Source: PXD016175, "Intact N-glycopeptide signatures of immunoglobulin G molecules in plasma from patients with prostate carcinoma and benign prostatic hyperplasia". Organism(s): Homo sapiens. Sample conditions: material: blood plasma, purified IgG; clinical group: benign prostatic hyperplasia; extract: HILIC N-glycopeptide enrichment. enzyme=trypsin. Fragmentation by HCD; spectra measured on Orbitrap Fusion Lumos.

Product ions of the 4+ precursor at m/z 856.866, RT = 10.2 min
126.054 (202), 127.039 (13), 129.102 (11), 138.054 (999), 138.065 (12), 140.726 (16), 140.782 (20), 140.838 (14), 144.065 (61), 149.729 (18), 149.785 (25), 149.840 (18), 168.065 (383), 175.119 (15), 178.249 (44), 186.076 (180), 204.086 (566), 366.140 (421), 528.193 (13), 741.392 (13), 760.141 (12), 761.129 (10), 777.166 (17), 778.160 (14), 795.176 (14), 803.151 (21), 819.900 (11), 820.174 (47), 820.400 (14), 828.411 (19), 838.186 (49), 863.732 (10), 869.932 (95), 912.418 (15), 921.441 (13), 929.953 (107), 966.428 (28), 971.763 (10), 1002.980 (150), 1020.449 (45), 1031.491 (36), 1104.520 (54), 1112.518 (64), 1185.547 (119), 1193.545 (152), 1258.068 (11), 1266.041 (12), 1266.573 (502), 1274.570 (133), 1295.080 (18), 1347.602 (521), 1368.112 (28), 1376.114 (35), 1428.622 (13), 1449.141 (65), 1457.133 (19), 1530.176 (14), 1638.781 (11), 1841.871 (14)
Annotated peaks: none
Suggested sequence: no peptide assigned